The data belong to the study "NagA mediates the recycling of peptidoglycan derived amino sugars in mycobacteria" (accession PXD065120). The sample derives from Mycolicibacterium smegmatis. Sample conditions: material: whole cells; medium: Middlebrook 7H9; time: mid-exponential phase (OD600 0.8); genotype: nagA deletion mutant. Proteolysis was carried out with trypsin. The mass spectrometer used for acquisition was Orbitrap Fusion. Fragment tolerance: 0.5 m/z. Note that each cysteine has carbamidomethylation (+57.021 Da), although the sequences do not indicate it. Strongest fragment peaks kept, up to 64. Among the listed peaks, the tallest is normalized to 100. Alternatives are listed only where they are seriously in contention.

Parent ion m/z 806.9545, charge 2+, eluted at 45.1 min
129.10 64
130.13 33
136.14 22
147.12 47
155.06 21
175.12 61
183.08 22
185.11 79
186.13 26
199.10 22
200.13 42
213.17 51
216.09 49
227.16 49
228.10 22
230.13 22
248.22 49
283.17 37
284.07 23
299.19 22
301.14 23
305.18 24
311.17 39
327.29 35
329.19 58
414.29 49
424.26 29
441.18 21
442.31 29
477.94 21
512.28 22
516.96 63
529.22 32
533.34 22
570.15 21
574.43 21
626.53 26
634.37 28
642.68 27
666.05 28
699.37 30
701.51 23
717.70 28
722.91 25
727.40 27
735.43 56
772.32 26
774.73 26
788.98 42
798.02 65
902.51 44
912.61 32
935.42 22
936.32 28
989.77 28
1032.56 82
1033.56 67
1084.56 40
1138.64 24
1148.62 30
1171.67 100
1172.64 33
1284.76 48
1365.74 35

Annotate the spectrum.
mz,ion
147.12,y1
248.22,y2
912.61,y9
1171.67,y12
1284.76,y13
699.37,y14^2
216.09,b3
329.19,b4
442.31,b5
772.32,b9
1138.64,b12
1365.74,b15
129.10,y1-18
230.13,y2-18
199.10,b3-17
311.17,b4-18
424.26,b5-18
301.14,a4
414.29,a5
798.02,precursor-18^2
1172.64,y12 iso1

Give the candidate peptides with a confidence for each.
GGTLLGSDARPLGAVTK 98%

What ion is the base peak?
Ion: y12. m/z: 1171.67. Corresponds to the last 12 residues (GSDARPLGAVTK), charge 1+.

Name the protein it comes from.
Lipid II isoglutaminyl synthase (glutamine-hydrolyzing) subunit GatD (gatD, A0R5Q8), residues 155 to 171 (other genes whose proteins hold it: 1).